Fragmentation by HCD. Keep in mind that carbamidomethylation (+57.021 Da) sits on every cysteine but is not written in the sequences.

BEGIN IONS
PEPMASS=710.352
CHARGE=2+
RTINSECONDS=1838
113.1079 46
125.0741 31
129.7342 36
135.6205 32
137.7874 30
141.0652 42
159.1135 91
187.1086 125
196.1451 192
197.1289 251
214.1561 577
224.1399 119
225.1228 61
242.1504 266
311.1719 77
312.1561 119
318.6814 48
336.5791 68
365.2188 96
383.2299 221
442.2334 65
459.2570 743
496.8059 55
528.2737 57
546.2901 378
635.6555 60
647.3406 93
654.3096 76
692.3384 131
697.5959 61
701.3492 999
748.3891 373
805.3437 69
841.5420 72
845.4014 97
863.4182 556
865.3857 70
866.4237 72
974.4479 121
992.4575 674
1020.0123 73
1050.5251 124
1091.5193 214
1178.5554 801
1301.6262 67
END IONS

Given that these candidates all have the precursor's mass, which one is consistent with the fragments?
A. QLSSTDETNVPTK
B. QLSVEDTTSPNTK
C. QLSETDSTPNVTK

Answer: B (QLSVEDTTSPNTK). Matched b and y ions by option: 3 for A, 9 for B and 3 for C.

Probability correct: 0.99
Peak annotations:
159.1135 → int. SV-CO
187.1086 → int. SV
214.1561 → a2
224.1399 → b2-H2O
225.1228 → b2-NH3
242.1504 → b2
311.1719 → b3-H2O
312.1561 → b3-NH3
442.2334 → y4-NH3
459.2570 → y4
528.2737 → y5-H2O
546.2901 → y5
647.3406 → y6
654.3096 → b6-H2O
701.3492 → precursor-H2O++
748.3891 → y7
845.4014 → y8-H2O
863.4182 → y8
974.4479 → y9-H2O
992.4575 → y9
1091.5193 → y10
1178.5554 → y11